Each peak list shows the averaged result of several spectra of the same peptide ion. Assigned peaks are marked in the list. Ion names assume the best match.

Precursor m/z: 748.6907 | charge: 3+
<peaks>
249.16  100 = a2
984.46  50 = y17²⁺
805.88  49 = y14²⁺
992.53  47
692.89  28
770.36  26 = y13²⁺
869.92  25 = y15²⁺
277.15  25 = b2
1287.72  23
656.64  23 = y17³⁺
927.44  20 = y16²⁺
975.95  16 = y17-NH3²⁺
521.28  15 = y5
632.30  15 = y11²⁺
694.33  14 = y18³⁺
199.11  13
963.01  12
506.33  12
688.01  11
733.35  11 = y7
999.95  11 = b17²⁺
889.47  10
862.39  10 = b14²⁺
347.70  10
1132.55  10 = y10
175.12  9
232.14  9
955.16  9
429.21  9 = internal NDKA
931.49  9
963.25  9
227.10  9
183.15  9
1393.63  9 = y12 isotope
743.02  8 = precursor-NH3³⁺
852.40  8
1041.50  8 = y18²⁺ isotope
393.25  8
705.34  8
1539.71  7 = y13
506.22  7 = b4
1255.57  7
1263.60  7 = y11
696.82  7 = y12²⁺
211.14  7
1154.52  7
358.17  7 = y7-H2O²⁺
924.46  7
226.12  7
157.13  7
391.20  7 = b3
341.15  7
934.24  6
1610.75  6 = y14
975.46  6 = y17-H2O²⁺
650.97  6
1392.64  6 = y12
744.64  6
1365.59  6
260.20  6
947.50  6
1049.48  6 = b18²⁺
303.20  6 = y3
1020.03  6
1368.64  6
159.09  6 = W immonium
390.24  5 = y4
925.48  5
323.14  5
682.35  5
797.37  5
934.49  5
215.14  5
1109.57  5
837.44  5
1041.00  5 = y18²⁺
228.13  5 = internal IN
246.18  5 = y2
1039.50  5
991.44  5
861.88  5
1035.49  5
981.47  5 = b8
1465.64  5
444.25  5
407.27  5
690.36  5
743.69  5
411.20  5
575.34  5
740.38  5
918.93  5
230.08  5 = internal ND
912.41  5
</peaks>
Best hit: YINDKAFEMGWRPDMSGVK, firm, 99%
Modifications: none; Molecular formula: C100H150N26O29S2; Calculated mass: 2243.0503 Da; Share of listed intensity explained: 55%; Protein match: Glutamate synthase [NADPH] small chain (gltD, P09832); Residues: 125-143; Order not shown by the fragments: G10-R12, P13-D14

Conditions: The specimen is from Escherichia coli. Ion dissociation was performed by HCD.